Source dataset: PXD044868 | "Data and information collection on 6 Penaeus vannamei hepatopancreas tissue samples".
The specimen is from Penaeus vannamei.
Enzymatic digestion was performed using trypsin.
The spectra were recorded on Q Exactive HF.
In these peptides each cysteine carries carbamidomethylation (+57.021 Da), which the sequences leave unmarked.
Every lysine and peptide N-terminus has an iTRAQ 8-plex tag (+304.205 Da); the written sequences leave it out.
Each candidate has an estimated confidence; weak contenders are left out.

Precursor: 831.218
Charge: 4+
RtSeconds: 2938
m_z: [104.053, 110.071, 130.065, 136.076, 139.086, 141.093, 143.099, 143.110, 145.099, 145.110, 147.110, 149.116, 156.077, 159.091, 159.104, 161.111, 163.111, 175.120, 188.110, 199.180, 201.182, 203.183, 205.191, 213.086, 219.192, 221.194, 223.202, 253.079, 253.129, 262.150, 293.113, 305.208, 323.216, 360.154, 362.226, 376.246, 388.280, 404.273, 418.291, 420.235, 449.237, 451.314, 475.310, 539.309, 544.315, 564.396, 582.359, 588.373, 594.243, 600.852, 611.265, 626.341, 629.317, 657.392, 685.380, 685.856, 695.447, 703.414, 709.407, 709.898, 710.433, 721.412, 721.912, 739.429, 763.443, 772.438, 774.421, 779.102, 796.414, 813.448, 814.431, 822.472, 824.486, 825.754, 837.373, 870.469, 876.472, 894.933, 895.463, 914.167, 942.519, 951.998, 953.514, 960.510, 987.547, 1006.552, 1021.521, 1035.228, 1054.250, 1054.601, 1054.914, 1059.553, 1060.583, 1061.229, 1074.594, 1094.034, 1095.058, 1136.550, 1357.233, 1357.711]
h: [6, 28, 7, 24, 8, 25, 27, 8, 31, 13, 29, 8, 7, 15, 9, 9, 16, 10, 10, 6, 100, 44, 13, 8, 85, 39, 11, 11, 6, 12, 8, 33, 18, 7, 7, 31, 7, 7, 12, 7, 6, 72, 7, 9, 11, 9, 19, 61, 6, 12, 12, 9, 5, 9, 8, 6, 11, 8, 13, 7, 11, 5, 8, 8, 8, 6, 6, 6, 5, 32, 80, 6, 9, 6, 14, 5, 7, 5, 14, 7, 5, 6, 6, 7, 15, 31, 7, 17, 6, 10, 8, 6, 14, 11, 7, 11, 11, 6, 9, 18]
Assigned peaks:
451.31 y1
582.36 y2
695.45 y3
824.49 y4
987.55 y5
710.43 y6^2
376.25 b1
539.31 b2
626.34 b3
739.43 b4
870.47 b5
709.41 b7^2
895.46 b10^2
952.00 b11^2
779.10 b12^3
876.47 b14^3
914.17 b15^3
822.47 y8-NH3^2
721.41 b4-H2O
104.05 imm M
136.08 imm Y
First choice: AYSIMKDEDQIKYEIMK 0.99
Formula: C121[13C]28H245N33[15N]4O42S2 | Matched intensity: 19% | Cleavages seen: 13 of 16 | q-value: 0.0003 | Neutral mass: 3320.843 Da | Residues the ladder does not order: K6-D7, E8-Q10